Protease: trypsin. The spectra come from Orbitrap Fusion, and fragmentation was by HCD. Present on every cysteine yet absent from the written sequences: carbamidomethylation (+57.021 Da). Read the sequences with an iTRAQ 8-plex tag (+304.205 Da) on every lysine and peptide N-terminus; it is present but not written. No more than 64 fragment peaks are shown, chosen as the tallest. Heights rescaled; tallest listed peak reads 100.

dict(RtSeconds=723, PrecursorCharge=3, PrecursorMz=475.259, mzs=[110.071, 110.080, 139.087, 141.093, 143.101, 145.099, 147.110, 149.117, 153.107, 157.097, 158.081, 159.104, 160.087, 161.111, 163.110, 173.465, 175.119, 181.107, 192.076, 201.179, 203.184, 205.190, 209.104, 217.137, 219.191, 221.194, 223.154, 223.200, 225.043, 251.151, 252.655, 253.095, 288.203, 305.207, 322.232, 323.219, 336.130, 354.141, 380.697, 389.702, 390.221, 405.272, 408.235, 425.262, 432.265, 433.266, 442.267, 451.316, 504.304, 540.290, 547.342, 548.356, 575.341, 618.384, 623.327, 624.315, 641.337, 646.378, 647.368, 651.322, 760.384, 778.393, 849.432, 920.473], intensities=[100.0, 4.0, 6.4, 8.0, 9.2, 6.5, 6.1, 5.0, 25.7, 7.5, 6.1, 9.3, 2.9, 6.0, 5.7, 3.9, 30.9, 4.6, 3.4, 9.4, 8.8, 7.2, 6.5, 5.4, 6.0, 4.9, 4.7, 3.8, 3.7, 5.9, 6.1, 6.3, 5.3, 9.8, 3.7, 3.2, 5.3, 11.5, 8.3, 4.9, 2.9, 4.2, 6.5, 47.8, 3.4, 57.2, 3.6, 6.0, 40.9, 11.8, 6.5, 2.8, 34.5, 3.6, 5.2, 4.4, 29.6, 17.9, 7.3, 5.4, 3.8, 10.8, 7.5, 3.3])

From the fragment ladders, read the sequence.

The precursor ion at m/z 475.259 carries charge 3+, so its neutral mass is 1422.755 Da.

Beginning at water plus a proton (19.018), read the y ions from the C-terminus:
y1 175.119: +156.101 = R
y2 288.203: +113.084 = L/I
y3 425.262: +137.059 = H
y4 540.290: +115.028 = D
y5 641.337: +101.047 = T
y6 778.393: +137.056 = H
y7 849.432: +71.039 = A
y8 920.473: +71.041 = A
Last y ion to MH+: 503.29 = tentatively A + Q, after taking off the terminal +304.21, order unknown

b ladder (N-terminus first), start = proton (1.007):
b1 433.266: +432.259 = Q with the terminal +304.21
b2 504.304: +71.038 = A
b3 575.341: +71.037 = A
b4 646.378: +71.037 = A

Result: QAAAHTDHLR, 1422.763 Da (calculated). The ladders do not distinguish L from I.

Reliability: 99%
Annotated peaks:
| m/z | ion |
|---|---|
| 110.071 | imm. H |
| 175.119 | y1 |
| 181.107 | internal AH-28 |
| 209.104 | internal AH |
| 223.154 | internal HL-28 |
| 251.151 | internal HL |
| 253.095 | internal DH |
| 288.203 | y2 |
| 336.130 | internal HTD-18 |
| 354.141 | internal HTD |
| 380.697 | y6-18^2 |
| 389.702 | y6^2 |
| 405.272 | a1 |
| 408.235 | y3-17 |
| 425.262 | y3 |
| 433.266 | b1 |
| 504.304 | b2 |
| 540.290 | y4 |
| 547.342 | a3 |
| 575.341 | b3 |
| 618.384 | a4 |
| 623.327 | y5-18 |
| 624.315 | y5-17 |
| 641.337 | y5 |
| 646.378 | b4 |
| 760.384 | y6-18 |
| 778.393 | y6 |
| 849.432 | y7 |
| 920.473 | y8 |